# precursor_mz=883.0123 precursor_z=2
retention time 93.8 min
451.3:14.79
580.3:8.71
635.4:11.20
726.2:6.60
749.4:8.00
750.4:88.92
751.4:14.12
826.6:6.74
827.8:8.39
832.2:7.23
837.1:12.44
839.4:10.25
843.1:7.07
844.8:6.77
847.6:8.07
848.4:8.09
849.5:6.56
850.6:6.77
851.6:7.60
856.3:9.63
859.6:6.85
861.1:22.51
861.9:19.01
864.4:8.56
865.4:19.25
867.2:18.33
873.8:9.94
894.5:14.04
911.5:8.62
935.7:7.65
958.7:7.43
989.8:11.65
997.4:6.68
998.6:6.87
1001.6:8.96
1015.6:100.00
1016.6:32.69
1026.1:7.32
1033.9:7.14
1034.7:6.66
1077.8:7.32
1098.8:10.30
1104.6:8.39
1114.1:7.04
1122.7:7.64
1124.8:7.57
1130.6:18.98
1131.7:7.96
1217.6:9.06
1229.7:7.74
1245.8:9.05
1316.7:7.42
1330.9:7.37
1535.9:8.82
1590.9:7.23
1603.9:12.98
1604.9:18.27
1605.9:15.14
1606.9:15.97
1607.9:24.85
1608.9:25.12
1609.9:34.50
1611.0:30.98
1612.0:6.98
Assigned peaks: 958.7 y8, 1015.6 y9, 1130.6 y10, 1229.7 y11, 1316.7 y12, 635.4 b4, 750.4 b5, 894.5 b7, 1104.6 b9, 1217.6 b10, 1330.9 b11, 1590.9 b13, 998.6 y9-NH3, 873.8 precursor-H2O++, 751.4 b5 13C, 1016.6 y9 13C, 1131.7 y10 13C
Assignment: (+304.21)-GSSVDGSPLLLFLR, probability 99%
Modified residues: a TMTpro tag on the N-terminus | Chemical formula: C74[13C]7H134N18[15N]2O23 | Monoisotopic mass: 1764.0106 Da | Precursor mass error: -0.3 ppm | Taxon: Homo sapiens | Measured neutral mass: 1764.010 Da

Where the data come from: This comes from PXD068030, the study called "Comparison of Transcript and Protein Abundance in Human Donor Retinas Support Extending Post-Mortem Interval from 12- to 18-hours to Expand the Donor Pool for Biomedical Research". Organism: Homo sapiens. The sample: material: retina (macular punch inferior to fovea); mixed in multiplex: post-mortem interval 12 h and 18 h, 7 donors; fraction: high pH fraction 32% acetonitrile. The digesting enzyme was trypsin. Instrument = Orbitrap Eclipse; fragmentation = CID. Low-resolution MS/MS; allow 0.5 m/z on fragment masses.